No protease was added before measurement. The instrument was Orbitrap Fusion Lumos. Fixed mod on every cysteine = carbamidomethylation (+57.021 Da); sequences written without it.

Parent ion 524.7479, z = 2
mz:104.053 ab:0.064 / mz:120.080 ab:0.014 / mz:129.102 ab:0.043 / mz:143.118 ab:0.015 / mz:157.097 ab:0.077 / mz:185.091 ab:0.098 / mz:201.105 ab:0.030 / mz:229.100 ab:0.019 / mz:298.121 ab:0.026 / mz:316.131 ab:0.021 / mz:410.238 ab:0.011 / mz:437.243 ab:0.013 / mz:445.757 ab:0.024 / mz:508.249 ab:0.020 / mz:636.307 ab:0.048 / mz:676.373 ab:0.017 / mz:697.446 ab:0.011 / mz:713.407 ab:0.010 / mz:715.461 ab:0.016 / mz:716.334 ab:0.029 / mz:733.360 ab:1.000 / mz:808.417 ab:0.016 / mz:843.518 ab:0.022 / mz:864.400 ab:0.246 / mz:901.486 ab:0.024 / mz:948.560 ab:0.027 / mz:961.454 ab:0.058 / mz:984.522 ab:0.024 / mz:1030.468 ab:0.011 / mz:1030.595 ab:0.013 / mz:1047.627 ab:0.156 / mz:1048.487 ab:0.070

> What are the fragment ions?
y4 508.249
y5 636.307
y6 733.360
y7 864.400
y8 961.454
b2 185.091
b3 316.131
y6-NH3 716.334
b3-H2O 298.121
a2 157.097
p 1048.487
internal PM-CO 201.105
internal PM 229.100
immonium M 104.053
immonium F 120.080

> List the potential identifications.
1) SPMPQERGF (very strong)

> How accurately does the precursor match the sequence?
The expected m/z is 524.7477, making the error +0.5 ppm.